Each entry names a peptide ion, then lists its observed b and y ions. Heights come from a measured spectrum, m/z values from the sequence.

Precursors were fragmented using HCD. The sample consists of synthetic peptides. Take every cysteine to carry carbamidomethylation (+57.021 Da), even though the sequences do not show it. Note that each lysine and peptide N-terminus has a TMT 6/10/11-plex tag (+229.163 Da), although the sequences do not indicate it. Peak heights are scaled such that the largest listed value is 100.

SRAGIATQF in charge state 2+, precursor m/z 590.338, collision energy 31
166.086 10 y1+
294.145 9 y2+
301.185 1 b4++
317.202 1 b1+
357.727 5 b5++
393.245 10 b6++
395.193 4 y3+
443.769 22 b7++
466.230 1 y4+
473.303 3 b2+
507.798 100 b8++
544.340 1 b3+
601.362 2 b4+
714.446 7 b5+
785.483 12 b6+
863.473 1 y8+
886.531 15 b7+
1014.589 6 b8+

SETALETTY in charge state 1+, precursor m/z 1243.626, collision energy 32
283.129 1 y2+
317.202 10 b1+
446.245 31 b2+
547.292 47 b3+
618.330 100 b4+
731.414 70 b5+
860.456 87 b6+
961.504 29 b7+
1062.552 10 b8+

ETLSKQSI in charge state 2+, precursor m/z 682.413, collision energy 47
132.102 3 y1+
219.134 3 y2+
347.193 1 y3+
359.213 100 b1+
460.260 88 b2+
509.321 6 b5++
573.345 46 b3+
616.866 2 b7++
660.377 30 b4+
704.450 9 y4+
791.482 14 y5+
904.567 4 y6+
1005.614 5 y7+

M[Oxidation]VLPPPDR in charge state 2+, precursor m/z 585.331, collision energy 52
175.119 100 y1+
290.146 4 y2+
377.206 21 b1+
387.199 11 y3+
476.274 19 b2+
484.251 16 y4+
581.304 30 y5+
589.358 6 b3+
694.388 6 y6+
793.457 3 y7+

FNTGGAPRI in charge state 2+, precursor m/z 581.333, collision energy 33
132.102 4 y1+
377.239 34 b1+
385.256 13 y3+
456.293 3 y4+
491.282 19 b2+
513.314 4 y5+
515.785 63 b8++
570.336 18 y6+
592.329 12 b3+
649.351 7 b4+
671.383 14 y7+
706.372 34 b5+
777.409 100 b6+
785.426 32 y8+

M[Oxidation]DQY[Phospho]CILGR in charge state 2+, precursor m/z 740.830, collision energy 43
175.119 100 y1+
232.140 81 y2+
345.224 49 y3+
377.206 5 b1+
458.309 22 y4+
492.233 8 b2+
618.339 15 y5+
620.291 17 b3+
861.369 11 y6+
863.321 7 b4+
989.427 24 y7+
1023.351 5 b5+
1104.454 20 y8+

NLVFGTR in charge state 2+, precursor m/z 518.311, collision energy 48
175.119 81 y1+
276.167 6 y2+
333.188 12 y3+
344.213 100 b1+
457.297 98 b2+
480.257 15 y4+
556.366 46 b3+
579.325 10 y5+
692.409 6 y6+
703.434 8 b4+
760.456 5 b5+

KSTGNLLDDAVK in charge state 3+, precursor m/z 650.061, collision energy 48
294.218 7 b1++
337.734 7 b2++
376.276 73 y1+
388.258 15 b3++
416.768 29 b4++
473.790 100 b5++
475.344 22 y2+
530.332 17 b6++
546.381 30 y3+
586.874 3 b7++
587.428 12 b1+
661.408 13 y4+
674.460 3 b2+
701.901 13 b9++
775.508 1 b3+
776.435 10 y5+
832.529 4 b4+
889.519 3 y6+
946.572 17 b5+
1059.656 1 b6+
1173.668 1 y9+
1402.794 2 b9+

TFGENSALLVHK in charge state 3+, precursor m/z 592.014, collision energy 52
257.171 48 y2++
306.705 2 y3++
331.218 43 b1+
376.276 100 y1+
478.286 27 b2+
513.335 34 y2+
535.308 32 b3+
612.403 7 y3+
664.350 42 b4+
725.487 2 y4+
778.393 28 b5+
865.425 21 b6+
936.462 9 b7+
1049.547 1 b8+

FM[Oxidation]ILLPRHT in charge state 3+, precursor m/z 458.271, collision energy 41
120.066 4 y1+
255.643 5 y4++
257.124 17 y2+
312.185 1 y5++
377.239 97 b1+
413.226 5 y3+
510.278 71 y4+
524.274 100 b2+
623.362 24 y5+
637.358 33 b3+
736.446 8 y6+
750.442 6 b4+